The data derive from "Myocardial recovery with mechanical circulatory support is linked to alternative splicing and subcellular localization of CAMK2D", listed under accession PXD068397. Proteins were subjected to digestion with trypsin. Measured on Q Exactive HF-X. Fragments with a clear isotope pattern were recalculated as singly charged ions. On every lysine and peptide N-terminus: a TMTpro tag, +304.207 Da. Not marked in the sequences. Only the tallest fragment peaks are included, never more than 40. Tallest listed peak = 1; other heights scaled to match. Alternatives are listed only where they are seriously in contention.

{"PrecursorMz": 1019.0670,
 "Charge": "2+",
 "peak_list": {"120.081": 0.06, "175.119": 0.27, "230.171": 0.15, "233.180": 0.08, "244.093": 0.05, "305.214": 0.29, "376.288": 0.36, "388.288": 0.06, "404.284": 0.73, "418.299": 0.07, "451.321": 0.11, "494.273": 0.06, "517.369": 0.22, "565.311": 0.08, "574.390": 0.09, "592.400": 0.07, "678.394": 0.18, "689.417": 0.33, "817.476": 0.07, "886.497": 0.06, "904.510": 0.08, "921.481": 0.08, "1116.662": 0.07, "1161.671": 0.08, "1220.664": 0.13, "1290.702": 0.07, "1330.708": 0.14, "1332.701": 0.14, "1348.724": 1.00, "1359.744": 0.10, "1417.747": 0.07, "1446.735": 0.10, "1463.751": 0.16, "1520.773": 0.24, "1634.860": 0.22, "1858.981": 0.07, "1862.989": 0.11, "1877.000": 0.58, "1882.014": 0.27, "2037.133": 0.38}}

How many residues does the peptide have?
16 residues in total.

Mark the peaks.
y1 +R (175.12), y4 +FTA (494.27), y5 +A (565.31), y6 +L (678.39), y8 +NE (921.48), y11 +SLV (1220.66), y12 +Q (1348.72), y13 +N(deam) (1463.75), y14 +G (1520.77), b1 +V (404.28), b2 +I (517.37), b3 +G (574.39), b4 +N(deam) (689.42), b5 +Q (817.48), b6 +S (904.51), b8 +LV (1116.66), b10 +NE (1359.74), y12-H2O (1330.71), y13-NH3 (1446.74), b6-H2O (886.50), a1 (376.29), precursor (2037.13), N(deam)Q internal (244.09), Imm-F (120.08), intact tag (305.21)

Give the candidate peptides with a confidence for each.
1) VIGN(deam)QSLVNELAFTAR, 99%

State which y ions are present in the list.
y1, y4, y5, y6, y8, y11, y12, y13 and y14.

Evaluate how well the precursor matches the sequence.
The error is -1.6 ppm relative to the theoretical m/z of 1019.0686.